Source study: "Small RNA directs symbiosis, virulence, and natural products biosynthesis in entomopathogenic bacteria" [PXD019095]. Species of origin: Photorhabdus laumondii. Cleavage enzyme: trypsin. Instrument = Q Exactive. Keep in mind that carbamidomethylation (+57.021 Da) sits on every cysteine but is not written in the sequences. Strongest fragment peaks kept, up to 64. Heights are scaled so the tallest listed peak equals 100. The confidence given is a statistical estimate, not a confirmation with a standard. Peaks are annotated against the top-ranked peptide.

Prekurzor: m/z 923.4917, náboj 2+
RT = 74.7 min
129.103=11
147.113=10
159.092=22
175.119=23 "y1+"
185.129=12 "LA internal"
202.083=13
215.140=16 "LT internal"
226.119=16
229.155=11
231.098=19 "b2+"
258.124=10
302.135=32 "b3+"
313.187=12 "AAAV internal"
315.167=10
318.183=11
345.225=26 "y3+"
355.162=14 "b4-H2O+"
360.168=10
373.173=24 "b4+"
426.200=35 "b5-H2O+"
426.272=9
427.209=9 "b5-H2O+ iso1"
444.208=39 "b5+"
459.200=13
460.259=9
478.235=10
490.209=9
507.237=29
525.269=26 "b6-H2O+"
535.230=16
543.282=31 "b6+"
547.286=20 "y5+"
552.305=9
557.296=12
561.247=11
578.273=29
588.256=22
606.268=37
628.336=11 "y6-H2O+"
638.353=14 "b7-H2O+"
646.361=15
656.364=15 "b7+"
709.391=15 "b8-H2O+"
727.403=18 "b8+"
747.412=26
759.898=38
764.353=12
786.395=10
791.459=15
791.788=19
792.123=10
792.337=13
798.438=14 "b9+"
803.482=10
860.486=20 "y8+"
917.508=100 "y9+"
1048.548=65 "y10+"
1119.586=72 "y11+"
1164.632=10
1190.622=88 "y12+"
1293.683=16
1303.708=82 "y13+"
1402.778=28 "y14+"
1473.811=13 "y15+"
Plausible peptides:
#1 TEAAAVLAAMGLTVSDAVR [very strong]
Mods: none | Elemental formula: C78H136N22O27S | Precursor mass error: +1.2 ppm | Bonds covered: 13 of 18 | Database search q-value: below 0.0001 | Protein: Type II toxin-antitoxin system RelB/DinJ family antitoxin (GPY51_11990, A0A6L9JP47) | Location: 17-35 | Organism: Photorhabdus laumondii | Neutral mass: 1844.969 Da | Residues the ladder does not order: T1-E2, L12-V14, S15-D16, A17-V18
Likely co-fragmented peptide: ELSPQEDFVVLIMAEK (2+), giving 147.11 = y1+ | 478.24 = y4+ | 803.48 = y7+ | 1164.63 = y10+ | 1293.68 = y11+